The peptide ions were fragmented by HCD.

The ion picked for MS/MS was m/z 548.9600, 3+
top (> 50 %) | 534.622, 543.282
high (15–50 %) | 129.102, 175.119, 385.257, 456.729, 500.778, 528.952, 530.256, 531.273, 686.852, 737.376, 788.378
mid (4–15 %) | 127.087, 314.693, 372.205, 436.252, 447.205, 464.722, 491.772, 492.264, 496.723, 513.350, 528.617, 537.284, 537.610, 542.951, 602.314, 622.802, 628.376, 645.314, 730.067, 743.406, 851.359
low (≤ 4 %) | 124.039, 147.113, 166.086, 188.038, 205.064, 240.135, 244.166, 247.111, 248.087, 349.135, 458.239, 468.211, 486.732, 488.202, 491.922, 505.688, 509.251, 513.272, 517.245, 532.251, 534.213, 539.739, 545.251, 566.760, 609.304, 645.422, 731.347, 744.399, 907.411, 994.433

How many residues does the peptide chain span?
It has 13 residues.

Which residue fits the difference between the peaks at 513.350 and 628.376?
Subtraction gives 115.026, which matches the residue mass of aspartate (D) (115.027).

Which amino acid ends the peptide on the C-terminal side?
The residue is arginine (R).

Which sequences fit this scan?
(carb)-KTKEDEKDDKPIR (confidence 98%)

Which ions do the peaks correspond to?
y1 at 175.119; y5 2+ at 314.693; y6 2+ at 372.205; y3 at 385.257; y7 2+ at 436.252; y11 3+ at 458.239; y8-H2O 2+ at 491.772; y12 3+ at 491.922; y8-NH3 2+ at 492.264; y8 2+ at 500.778; b8 2+ at 509.251; b4-NH3 at 513.272; y4 at 513.350; prec-H2O 3+ at 542.951; prec-NH3 3+ at 543.282; b9 2+ at 566.760; y10 2+ at 622.802; y5 at 628.376; b5 at 645.314; y11 2+ at 686.852; y12 2+ at 737.376; y6 at 743.406